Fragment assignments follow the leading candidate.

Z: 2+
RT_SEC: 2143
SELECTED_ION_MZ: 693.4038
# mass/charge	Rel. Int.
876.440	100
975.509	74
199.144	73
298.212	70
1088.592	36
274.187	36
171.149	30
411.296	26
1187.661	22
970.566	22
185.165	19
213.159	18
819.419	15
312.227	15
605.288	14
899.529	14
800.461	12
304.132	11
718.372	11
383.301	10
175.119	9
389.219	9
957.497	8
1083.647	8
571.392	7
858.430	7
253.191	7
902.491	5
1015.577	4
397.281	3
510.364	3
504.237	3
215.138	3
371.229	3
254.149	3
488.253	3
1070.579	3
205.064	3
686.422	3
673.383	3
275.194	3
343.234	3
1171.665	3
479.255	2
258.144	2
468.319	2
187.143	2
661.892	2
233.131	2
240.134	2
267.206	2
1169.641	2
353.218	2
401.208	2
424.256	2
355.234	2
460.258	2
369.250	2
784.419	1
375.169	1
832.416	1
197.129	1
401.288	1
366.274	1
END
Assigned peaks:
  175.119 y1
  274.187 y2
  504.237 y4
  605.288 y5
  718.372 y6
  819.419 y7
  876.440 y8
  975.509 y9
  488.253 y9^2
  1088.592 y10
  1187.661 y11
  199.144 b2
  298.212 b3
  411.296 b4
  510.364 b5
  401.208 y7-18^2
  858.430 y8-18
  957.497 y9-18
  479.255 y9-18^2
  1070.579 y10-18
  1169.641 y11-18
  171.149 a2
  383.301 a4
  185.165 internal VI-28
  187.143 internal TI-28
  197.129 internal TI-18
  213.159 internal VI
  215.138 internal TI
  240.134 internal VGT-18
  258.144 internal VGT
  312.227 internal VVI
  369.250 internal VIVG
  371.229 internal IVGT
Ranking:
  VVVIVGTITDDVR - very high, 99%
Calculated mass: 1384.7926 Da
Explained intensity: 82%
Bonds covered: 10 of 12
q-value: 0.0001
Precursor neutral mass: 1384.793 Da

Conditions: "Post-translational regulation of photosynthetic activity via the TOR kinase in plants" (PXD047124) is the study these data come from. The sample under study is from Nicotiana benthamiana. Recorded for this sample: material: leaf; treatment: biotin labelling; time: 2 h; extract: streptavidin enrichment of biotinylated proteins. Digestion protease: trypsin. How were the spectra acquired? On Q Exactive, using HCD.